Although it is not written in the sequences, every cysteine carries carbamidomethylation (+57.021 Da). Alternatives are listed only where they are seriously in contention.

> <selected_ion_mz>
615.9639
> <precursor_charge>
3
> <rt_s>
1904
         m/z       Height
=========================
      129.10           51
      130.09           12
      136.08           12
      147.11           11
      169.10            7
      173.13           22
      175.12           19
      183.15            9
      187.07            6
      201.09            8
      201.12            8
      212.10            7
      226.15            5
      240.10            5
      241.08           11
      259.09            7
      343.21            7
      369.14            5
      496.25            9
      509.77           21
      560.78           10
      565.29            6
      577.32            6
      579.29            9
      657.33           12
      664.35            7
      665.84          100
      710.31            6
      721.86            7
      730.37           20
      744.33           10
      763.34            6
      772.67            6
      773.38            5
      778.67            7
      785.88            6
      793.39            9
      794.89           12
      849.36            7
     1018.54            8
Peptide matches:
1. EGAQ(+0.98)EPLEQQRPSGYR 98%
PTMs: deamidation on Q4; Elemental formula: C77H120N24O29; Precursor error: +2.5 ppm; Explained intensity: 51%; Protein: Immunoglobulin superfamily member 1 (IGSF1, Q8N6C5); Position in protein: 1101-1116; Protein's organism: Homo sapiens; Neutral mass: 1844.870 Da; Order not fixed by the main ion series: E1-G2, P6-L7, Q9-R11, P12-Y15
Fragment matches:
mz,ion
136.08,imm Y
175.12,y1
187.07,b2
201.09,int(AQ(+0.98))
240.10,b3-H2O
241.08,int(Q(+0.98)E-H2O)
259.09,int(Q(+0.98)E)
369.14,b4-H2O
496.25,y8++
560.78,y9++
579.29,y5
657.33,y11-NH3++
665.84,y11++
721.86,y12-NH3++
730.37,y12++
785.88,y13-H2O++
794.89,y13++

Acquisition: Derived from Homo sapiens. Recorded for this sample: clinical group: histologically normal; time: fetal; material: liver; extract: basic reversed-phase peptide fractionation; method: basic reversed-phase fractionation, LTQ Orbitrap Elite; fraction: 01. Peptides were generated by digestion with trypsin. Precursor fragmentation: HCD.